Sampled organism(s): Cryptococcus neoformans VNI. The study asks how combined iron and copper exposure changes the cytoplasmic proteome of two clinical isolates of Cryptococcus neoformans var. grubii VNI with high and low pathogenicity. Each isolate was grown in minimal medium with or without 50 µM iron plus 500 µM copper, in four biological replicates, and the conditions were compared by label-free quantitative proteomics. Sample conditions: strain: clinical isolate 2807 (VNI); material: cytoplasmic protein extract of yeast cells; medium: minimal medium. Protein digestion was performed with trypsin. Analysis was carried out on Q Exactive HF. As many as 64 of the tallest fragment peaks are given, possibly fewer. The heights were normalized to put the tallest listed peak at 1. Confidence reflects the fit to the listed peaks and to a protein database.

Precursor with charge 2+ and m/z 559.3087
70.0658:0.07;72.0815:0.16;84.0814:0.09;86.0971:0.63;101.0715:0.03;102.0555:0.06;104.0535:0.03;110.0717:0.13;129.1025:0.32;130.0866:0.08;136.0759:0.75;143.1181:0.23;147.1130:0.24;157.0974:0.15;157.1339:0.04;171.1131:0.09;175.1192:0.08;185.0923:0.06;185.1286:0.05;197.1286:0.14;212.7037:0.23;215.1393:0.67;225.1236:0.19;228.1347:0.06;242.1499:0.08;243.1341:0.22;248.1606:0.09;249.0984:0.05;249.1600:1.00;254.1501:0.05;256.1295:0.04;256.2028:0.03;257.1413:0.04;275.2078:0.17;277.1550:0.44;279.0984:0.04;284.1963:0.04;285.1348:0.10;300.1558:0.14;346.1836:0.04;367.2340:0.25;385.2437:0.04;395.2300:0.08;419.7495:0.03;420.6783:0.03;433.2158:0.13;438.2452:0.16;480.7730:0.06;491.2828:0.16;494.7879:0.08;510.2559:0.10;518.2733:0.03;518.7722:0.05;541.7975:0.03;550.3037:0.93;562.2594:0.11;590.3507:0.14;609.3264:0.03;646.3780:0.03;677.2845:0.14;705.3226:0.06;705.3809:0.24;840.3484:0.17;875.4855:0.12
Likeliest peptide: ELGIDVSEKK, almost certain, 99%
Elemental formula: C48H84N12O18
Calculated mass: 1116.6027 Da
Mass error: +0.2 ppm
Source protein: dTDP-4-dehydrorhamnose reductase (CNAG_03725, J9VII7)
Organism: Cryptococcus neoformans
Observed mass: 1116.603 Da
Peak assignments: immonium V = 72.0815, immonium K-NH3 = 84.0814, immonium L/I = 86.0971, a1 = 102.0555, y1-H2O = 129.1025, y1-NH3 = 130.0866, internal LG-CO = 143.1181, y1 = 147.1130, internal LG = 171.1131, a2 = 215.1393, b2-H2O = 225.1236, b2 = 243.1341, y2 = 275.2078, internal LGI = 284.1963, b3 = 300.1558, b4-H2O = 395.2300, y8 2+ = 438.2452, y4 = 491.2828, y9 2+ = 494.7879, b5-H2O = 510.2559, parent-H2O 2+ = 550.3037, y5 = 590.3507, b6-H2O = 609.3264, y6 = 705.3809, y8 = 875.4855
Apparently also in the isolation window: YLYDESGNR/2 at m/z 558.75, with y1 = 175.1192, b2 = 277.1550, y3 = 346.1836, y4 = 433.2158, y5 = 562.2594, y6 = 677.2845, y7 = 840.3484